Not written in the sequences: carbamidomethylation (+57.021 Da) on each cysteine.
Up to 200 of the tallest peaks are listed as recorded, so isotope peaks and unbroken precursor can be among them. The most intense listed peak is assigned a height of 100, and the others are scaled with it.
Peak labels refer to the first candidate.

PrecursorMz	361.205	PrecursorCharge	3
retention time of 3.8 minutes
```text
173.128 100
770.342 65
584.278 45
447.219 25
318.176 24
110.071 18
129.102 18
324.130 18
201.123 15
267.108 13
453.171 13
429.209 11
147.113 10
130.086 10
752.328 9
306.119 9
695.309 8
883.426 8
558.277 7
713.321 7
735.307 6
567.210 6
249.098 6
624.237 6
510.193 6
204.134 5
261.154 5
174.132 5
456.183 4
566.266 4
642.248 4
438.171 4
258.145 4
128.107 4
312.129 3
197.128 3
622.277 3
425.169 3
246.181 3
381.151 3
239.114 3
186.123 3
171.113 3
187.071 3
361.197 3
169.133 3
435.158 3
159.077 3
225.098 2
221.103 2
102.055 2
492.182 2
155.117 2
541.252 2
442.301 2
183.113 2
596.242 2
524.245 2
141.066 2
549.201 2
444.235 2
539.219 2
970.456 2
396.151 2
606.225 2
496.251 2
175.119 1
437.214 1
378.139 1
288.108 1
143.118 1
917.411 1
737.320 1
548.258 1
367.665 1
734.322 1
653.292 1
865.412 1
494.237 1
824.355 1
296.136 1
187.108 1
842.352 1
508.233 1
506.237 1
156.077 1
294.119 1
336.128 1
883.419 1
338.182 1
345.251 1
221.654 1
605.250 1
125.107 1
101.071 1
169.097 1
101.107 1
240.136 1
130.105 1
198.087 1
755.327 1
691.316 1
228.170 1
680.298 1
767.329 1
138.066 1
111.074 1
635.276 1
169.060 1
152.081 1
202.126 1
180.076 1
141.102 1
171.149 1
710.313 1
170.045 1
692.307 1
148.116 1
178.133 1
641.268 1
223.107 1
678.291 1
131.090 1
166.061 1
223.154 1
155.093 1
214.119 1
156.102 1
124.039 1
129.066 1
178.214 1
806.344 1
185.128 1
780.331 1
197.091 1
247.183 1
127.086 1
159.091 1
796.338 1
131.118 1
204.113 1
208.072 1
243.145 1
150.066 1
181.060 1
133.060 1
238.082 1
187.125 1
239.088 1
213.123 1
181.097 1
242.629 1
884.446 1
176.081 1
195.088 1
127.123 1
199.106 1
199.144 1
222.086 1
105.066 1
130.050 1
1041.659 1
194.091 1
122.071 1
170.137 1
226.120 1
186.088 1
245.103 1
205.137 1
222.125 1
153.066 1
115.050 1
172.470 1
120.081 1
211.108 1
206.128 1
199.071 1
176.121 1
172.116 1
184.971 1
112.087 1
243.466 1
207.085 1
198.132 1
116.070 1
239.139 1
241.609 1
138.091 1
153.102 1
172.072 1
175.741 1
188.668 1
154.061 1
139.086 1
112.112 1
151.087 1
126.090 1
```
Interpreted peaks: y3 2+ (173.128), immonium H (110.071), y1-H2O (129.102), y1 (147.113), y1-NH3 (130.086), b3 (312.129), y2 (246.181), y4 (442.301), b5-H2O (494.237), b3-H2O (294.119), int(SHL) (338.182), y3 (345.251), y4 2+ (221.654), immonium Q (101.071), immonium K (101.107), y1-H2O isotope (130.105), y2-H2O (228.170), immonium H isotope (111.074), y1 isotope (148.116), y1-NH3 isotope (131.090), y2 isotope (247.183)
Assignment: SSHLSQPVVK
How sure: 0.90
Chemical formula: C47H80N14O15
Share of listed intensity explained: 27%
Cleavages seen: 5 of 9
Measured neutral mass: 1080.593 Da

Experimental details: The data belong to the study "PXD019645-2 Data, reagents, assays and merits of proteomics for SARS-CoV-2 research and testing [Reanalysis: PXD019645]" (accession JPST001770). Digestion was done with trypsin. The spectra were recorded on Orbitrap Fusion Lumos.